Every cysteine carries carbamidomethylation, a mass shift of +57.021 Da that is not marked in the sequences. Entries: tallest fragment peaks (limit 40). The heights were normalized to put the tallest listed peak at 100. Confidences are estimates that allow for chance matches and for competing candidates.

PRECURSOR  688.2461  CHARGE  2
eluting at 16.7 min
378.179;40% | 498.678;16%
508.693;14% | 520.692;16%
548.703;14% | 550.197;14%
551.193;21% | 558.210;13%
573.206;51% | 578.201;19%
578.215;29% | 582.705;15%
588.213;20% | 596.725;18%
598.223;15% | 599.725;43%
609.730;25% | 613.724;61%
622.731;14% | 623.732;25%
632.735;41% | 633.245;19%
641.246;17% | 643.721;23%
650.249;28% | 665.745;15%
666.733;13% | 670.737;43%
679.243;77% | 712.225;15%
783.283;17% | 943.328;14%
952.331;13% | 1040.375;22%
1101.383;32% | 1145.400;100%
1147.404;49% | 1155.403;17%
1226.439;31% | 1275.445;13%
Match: M(ox)AFNGCCPDCK
Estimated probability: 60%
Other contenders: none in contention
Interpreted peaks:
b6-CH4SO	633.245
y5	679.243

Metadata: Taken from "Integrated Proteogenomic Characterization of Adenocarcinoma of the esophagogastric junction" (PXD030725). Sample organism: Homo sapiens. Conditions of this sample: material: esophagogastric junction tissue. enzyme=trypsin. Data were collected on autoflex.